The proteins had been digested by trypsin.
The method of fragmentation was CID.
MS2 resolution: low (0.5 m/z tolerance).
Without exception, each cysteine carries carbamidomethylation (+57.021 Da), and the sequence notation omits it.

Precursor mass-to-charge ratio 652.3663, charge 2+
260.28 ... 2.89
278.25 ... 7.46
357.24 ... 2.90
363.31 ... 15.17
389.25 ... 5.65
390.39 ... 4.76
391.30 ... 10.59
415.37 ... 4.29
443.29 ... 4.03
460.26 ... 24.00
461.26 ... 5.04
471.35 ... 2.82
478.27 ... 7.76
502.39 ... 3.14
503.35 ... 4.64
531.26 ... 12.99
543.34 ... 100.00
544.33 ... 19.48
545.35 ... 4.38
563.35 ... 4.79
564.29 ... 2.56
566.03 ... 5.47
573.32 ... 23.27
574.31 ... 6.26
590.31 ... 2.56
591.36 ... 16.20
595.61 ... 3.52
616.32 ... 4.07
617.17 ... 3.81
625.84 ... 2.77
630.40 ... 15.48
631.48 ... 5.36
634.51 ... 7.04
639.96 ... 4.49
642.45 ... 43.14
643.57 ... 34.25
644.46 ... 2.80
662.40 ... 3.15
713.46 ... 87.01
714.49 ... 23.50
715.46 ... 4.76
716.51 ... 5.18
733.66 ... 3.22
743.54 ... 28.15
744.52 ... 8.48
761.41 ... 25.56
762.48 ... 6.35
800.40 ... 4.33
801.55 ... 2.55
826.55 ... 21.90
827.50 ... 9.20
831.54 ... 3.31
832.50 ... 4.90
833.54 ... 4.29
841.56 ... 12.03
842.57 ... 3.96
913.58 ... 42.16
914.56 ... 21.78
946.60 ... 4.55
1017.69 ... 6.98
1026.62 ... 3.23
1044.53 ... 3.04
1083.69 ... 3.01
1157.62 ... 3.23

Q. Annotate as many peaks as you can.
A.
- y5+, 543.34
- y7+, 713.46
- y6+, 642.45
- y9+, 913.58
- b8-H2O+, 743.54
- b8+, 761.41
- b5-H2O+, 460.26
- y7+ iso1, 714.49
- b6-H2O+, 573.32
- y8+, 826.55
- y9+ iso1, 914.56
- y5+ iso1, 544.33
- b6+, 591.36
- a4+, 363.31
- b4+, 391.30
- y8+ iso1, 827.50
- b8-H2O+ iso1, 744.52
- b5+, 478.27
- b3+, 278.25
- b8+ iso1, 762.48
- b6-H2O+ iso1, 574.31
- y3+, 389.25
- a6+, 563.35
- b12+, 1157.62
- b7+, 662.40
- b11+, 1044.53
- y11+, 1083.69
- y7++, 357.24
- y2+, 260.28

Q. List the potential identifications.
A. YGGLSIAVPGEIK
How sure: 99%
Alternative assignments: nothing close

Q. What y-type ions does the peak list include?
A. y2, y3, y5, y6, y7, y8, y9 and y11.

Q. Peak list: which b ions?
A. b3, b4, b5, b6, b7, b8, b11 and b12.